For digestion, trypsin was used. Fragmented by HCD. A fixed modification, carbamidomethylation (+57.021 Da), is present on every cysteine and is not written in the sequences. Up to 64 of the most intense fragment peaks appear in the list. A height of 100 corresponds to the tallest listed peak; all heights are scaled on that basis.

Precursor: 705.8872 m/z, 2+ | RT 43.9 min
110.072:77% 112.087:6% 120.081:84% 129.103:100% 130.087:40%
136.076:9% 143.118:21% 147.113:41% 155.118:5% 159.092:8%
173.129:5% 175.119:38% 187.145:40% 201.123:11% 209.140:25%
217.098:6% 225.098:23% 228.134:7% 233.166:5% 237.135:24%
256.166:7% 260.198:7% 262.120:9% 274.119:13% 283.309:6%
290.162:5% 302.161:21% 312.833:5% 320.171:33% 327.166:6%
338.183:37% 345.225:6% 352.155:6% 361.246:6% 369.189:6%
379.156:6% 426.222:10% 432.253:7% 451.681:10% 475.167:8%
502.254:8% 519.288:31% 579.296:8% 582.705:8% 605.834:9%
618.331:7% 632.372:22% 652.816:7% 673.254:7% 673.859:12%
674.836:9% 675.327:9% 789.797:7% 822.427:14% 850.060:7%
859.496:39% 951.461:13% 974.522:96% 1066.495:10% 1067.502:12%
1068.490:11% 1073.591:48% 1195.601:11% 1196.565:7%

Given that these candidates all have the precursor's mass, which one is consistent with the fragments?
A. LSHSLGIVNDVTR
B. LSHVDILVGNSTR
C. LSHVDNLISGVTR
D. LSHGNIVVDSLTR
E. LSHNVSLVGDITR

C, peptide LSHVDNLISGVTR. Matched b and y ions stand at 5 for A, 7 for B, 10 for C, 5 for D and 5 for E.

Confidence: 0.99
Matched peaks:
175.119: y1
432.253: y4
519.288: y5
632.372: y6
859.496: y8
974.522: y9
1073.591: y10
605.834: y11^2+
201.123: b2
338.183: b3
502.254: y5-17
320.171: b3-18
173.129: a2
110.072: imm. H
112.087: imm. R-17